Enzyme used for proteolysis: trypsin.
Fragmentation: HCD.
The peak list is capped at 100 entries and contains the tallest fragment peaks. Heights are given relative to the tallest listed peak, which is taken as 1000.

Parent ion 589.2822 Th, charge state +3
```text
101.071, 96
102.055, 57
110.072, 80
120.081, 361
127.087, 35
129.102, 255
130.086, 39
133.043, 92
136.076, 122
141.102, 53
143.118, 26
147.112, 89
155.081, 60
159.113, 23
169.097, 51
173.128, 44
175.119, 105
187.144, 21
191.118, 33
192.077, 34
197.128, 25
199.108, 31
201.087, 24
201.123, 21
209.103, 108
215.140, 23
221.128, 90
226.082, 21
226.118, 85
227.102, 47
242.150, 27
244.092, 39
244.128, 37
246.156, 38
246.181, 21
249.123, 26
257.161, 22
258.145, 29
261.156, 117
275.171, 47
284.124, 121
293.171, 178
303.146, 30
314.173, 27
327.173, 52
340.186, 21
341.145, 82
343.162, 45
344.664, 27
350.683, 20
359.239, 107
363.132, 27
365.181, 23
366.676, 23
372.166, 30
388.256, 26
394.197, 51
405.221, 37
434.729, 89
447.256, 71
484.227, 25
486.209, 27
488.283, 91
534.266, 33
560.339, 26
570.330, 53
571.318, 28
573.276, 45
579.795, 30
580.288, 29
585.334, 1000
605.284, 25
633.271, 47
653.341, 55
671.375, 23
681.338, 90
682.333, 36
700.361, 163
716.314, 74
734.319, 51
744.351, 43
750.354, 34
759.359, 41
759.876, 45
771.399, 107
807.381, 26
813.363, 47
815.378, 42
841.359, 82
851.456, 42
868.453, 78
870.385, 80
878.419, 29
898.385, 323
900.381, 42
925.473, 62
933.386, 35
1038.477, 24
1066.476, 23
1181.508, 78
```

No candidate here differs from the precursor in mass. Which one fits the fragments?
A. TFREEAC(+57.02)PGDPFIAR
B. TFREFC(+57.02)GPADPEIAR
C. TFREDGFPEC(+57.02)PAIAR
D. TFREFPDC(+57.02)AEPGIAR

B, TFREFC(+57.02)GPADPEIAR. Number of matched b and y ions: 7 for A, 21 for B, 7 for C and 9 for D.

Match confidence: near certain
Peak assignments: 102.055: imm E; 120.081: imm F; 127.087: int(GP-CO); 133.043: imm C(cam); 141.102: int(PA-CO); 155.081: int(GP); 169.097: int(PA); 175.119: y1; 199.108: int(PE-CO); 221.128: a2; 226.118: int(GPA); 227.102: int(PE); 246.156: y2; 249.123: b2; 284.124: int(PAD); 293.171: y5++; 314.173: int(EIA); 340.186: int(PEI); 341.145: int(GPAD); 350.683: y6++; 359.239: y3; 405.221: b3; 434.729: y8++; 488.283: y4; 534.266: b4; 580.288: int(FREF); 585.334: y5; 653.341: a5; 681.338: b5; 700.361: y6; 750.354: y13-H2O++; 759.359: y13++; 771.399: y7; 841.359: b6; 868.453: y8; 870.385: a7; 898.385: b7; 925.473: y9; 1038.477: a9; 1066.476: b9; 1181.508: b10